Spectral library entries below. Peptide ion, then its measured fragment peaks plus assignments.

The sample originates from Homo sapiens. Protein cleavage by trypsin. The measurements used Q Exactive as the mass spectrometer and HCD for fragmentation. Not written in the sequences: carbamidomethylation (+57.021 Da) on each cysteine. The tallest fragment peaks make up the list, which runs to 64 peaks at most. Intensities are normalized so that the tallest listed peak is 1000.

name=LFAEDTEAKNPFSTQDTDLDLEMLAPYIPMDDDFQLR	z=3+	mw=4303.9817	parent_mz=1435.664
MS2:
(1953.911 27) [y16]
(1824.853 41) [y15]
(1794.810 25) [b16]
(1693.824 80) [y14]
(1679.770 28) [b15]
(1580.747 241) [y13]
(1568.795 57)
(1562.715 38) [y13-H2O]
(1551.739 33) [b14]
(1509.705 1000) [y12]
(1492.679 43) [y12-NH3]
(1491.693 31) [y12-H2O]
(1451.678 24)
(1450.697 36) [b13]
(1433.660 24) [b13-NH3]
(1412.645 66) [y11]
(1363.649 88) [b12]
(1362.639 43)
(1345.624 27) [b12-H2O]
(1335.613 24)
(1249.592 95) [y10]
(1234.543 30)
(1233.562 28) [y10-NH3 M+1]
(1232.555 25) [y10-NH3]
(1216.557 29)
(1136.505 769) [y9]
(1121.491 53)
(1120.510 151)
(1119.520 189) [b10]
(1118.496 45) [y9-H2O]
(1111.497 26) [b20-NH3(2+)]
(1102.497 71) [b10-NH3]
(1101.516 65) [b10-H2O]
(1084.467 24)
(1006.451 63)
(1005.476 70) [b9]
(908.411 57) [y7]
(892.368 60)
(877.389 55) [b8]
(876.369 29)
(859.378 62) [b8-H2O]
(806.353 35) [b7]
(793.385 214) [y6]
(788.339 41) [b7-H2O]
(688.279 27)
(678.358 189) [y5]
(676.300 35)
(671.345 44)
(659.304 37) [b6-H2O]
(617.242 24)
(574.179 35) [internal PMDDD]
(568.755 34) [y9(2+)]
(563.331 248) [y4]
(560.221 28)
(489.202 24) [internal DLEM]
(445.193 41) [internal DTDL]
(417.161 26) [internal AEDT]
(412.183 25)
(395.156 24)
(374.207 31) [internal PYI]
(358.161 28) [internal DLE]
(332.197 35) [b3]
(332.159 40) [internal PFS]
(328.114 25)
Reliability: 0.99